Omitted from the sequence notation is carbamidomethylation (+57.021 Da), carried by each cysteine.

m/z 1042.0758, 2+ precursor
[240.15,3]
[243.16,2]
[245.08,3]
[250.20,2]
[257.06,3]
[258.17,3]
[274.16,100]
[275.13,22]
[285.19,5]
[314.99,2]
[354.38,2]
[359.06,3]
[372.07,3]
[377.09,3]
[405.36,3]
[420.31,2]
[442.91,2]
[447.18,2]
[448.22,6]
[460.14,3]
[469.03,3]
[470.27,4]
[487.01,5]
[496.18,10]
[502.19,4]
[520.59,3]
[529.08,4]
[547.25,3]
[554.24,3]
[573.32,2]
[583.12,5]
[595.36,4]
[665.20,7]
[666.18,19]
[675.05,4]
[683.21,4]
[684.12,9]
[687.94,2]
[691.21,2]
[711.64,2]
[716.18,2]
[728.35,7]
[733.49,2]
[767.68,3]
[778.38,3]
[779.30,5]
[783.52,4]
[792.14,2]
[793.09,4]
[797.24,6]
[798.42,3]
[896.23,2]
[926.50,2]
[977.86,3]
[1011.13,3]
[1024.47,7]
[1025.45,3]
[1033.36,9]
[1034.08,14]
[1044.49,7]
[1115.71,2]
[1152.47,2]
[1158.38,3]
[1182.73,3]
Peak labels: 274.16 (y2 +VR), 502.19 (y4 +ID), 926.50 (y8), 257.06 (y2-NH3), 372.07 (y3-NH3), 240.15 (b2-H2O)
Sequences that fit:
1. EKLEEALTSREPVVIDVR: very likely
Molecular formula: C90H155N25O31
Calculated mass: 2082.1321 Da
Explained intensity: 31%
Bond coverage: 3 of 17
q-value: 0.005
Taxon: Bacillus subtilis
Precursor neutral mass: 2082.137 Da
Residues the ladder does not order: E1-R10, E11-V14, I15-D16, V17-R18

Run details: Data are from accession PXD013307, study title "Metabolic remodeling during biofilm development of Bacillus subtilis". The sample comes from Bacillus subtilis subsp. subtilis NCIB 3610 = ATCC 6051 = DSM 10. Sample details: strain: NCIB 3610; material: pellicle biofilm cells; time: 32 h. The peptides result from digestion with trypsin. Tandem mass spectra were obtained by HCD. MS2 resolution: low (0.5 m/z tolerance).